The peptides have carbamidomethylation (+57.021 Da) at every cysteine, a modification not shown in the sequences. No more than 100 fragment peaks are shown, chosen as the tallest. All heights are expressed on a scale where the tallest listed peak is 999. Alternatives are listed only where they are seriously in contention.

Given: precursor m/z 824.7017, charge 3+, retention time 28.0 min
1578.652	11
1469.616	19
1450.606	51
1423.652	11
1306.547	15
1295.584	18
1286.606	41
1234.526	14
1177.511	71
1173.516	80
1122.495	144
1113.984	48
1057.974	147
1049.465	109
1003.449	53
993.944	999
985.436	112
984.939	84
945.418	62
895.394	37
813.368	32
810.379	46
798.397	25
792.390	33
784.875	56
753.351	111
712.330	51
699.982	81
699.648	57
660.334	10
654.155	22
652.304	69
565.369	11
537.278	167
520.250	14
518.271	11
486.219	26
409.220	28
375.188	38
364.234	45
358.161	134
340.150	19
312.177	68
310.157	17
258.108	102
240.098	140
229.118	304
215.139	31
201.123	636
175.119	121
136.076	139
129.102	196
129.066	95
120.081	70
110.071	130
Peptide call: DLEQPTYRYESSSYTDQFSR
Estimated probability: 0.99
Chemical formula: C107H154N28O40; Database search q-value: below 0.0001; From protein: Tight junction protein 1 (TJP1, Q07157); Neutral mass: 2471.083 Da; Order not fixed by the main ion series: D1-L2, T6-Y7, S13-Y14, F18-S19
Interpreted peaks: {"y(1) +R": 175.119, "y(3) +FS": 409.220, "y(4) +Q": 537.278, "y(5) +D": 652.304, "y(6) +T": 753.351, "y(8) +SY": 1003.449, "y(10) +SS": 1177.511, "y(11) +E": 1306.547, "y(12) +Y": 1469.616, "y(13)++ +R": 813.368, "y(15)++ +TY": 945.418, "y(16)++ +P": 993.944, "y(17)++ +Q": 1057.974, "y(18)++ +E": 1122.495, "b(2) +DL": 229.118, "b(3) +E": 358.161, "b(4) +Q": 486.219, "b(10)": 1295.584, "y(4)-NH3": 520.250, "y(8)-H2O": 985.436, "y(16)-H2O++": 984.939, "y(17)-NH3++": 1049.465, "y(18)-NH3++": 1113.984, "b(3)-H2O": 340.150, "a(2)": 201.123, "internal-EQ-H2O": 240.098, "internal-EQ": 258.108, "internal-PTYR": 518.271, "internal-PTYRYE": 810.379, "imm F": 120.081, "imm Y": 136.076}

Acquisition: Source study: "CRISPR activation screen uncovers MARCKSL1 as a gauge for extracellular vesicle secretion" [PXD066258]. Sample origin: Homo sapiens. TurboID streptavidin pull-down gel bands; reduction, alkylation, in-gel trypsin digestion. The proteins were cleaved with trypsin. The fragments were produced by HCD.